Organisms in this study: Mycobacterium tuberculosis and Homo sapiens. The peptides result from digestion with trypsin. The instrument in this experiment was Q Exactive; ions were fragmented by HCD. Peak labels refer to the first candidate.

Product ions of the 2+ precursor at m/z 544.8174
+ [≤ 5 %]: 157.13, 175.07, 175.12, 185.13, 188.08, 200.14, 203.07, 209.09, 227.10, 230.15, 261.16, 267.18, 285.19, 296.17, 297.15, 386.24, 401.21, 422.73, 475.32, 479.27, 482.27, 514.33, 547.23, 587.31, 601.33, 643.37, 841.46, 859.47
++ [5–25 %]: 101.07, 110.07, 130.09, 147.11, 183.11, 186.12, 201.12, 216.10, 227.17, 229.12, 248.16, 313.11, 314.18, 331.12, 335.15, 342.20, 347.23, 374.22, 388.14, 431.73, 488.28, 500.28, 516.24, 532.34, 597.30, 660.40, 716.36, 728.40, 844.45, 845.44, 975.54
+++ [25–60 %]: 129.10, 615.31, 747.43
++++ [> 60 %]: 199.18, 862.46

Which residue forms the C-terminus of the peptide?
K, that is, lysine.

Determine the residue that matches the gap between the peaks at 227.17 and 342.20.
The residue mass of aspartate (D) is 115.03, which matches the gap of 115.03.

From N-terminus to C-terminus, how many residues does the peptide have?
It contains 10 residues.

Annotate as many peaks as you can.
147.11 y1, 248.16 y2, 347.23 y3, 475.32 y4, 532.34 y5, 660.40 y6, 747.43 y7, 374.22 y7(2+), 862.46 y8, 431.73 y8(2+), 975.54 y9, 488.28 y9(2+), 227.17 b2, 342.20 b3, 129.10 y1-H2O, 130.09 y1-NH3, 230.15 y2-H2O, 514.33 y5-H2O, 643.37 y6-NH3, 844.45 y8-H2O, 845.44 y8-NH3, 422.73 y8-H2O(2+), 479.27 y9-H2O(2+), 199.18 a2, 175.07 DS-CO internal, 183.11 VT-H2O internal, 186.12 GK internal, 201.12 VT internal, 203.07 DS internal, 216.10 SQ internal, 229.12 LD internal, 285.19 GKV internal, 313.11 DSQ-H2O internal, 314.18 QGK internal, 331.12 DSQ internal, 386.24 GKVT internal, 388.14 DSQG internal, 401.21 SQGK internal, 101.07 imm. Q

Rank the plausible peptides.
LLDSQGKVTK
ID confidence: 0.99